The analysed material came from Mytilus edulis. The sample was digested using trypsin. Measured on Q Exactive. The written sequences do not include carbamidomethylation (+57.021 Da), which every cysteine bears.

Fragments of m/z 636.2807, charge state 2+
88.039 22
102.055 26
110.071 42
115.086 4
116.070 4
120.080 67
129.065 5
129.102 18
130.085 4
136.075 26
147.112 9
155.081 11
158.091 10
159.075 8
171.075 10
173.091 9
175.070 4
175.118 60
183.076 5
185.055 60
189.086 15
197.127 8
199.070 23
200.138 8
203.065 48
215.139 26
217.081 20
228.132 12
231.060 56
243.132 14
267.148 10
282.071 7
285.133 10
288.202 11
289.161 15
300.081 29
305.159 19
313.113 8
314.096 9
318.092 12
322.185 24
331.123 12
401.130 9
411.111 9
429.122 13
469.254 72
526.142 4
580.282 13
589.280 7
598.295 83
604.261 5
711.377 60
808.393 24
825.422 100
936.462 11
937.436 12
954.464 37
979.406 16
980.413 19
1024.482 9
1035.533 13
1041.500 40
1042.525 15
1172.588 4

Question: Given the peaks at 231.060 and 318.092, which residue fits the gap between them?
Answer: Spacing 87.032 -> serine (S), residue mass 87.032.

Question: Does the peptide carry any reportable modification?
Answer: No, none.

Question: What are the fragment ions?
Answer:
y1 +R: 175.118
y2 +F: 322.185
y3 +F: 469.254
y4 +E: 598.295
y5 +L: 711.377
y6 +N: 825.422
y7 +E: 954.464
y8 +S: 1041.500
b2 +DD: 231.060
b3 +S: 318.092
y1-NH3: 158.091
y2-NH3: 305.159
y4-H2O: 580.282
y6-NH3: 808.393
y7-H2O: 936.462
y7-NH3: 937.436
b3-H2O: 300.081
b4-H2O: 429.122
a1: 88.039
a2: 203.065
int(SE-CO): 189.086
int(SE-H2O): 199.070
int(NL-CO): 200.138
int(LE-CO): 215.139
int(SE): 217.081
int(NL): 228.132
int(LE): 243.132
int(SEN-H2O): 313.113
int(SEN): 331.123
Imm-E: 102.055
Imm-F: 120.080

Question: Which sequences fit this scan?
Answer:
#1 DDSENLEFFR (prob. 99%)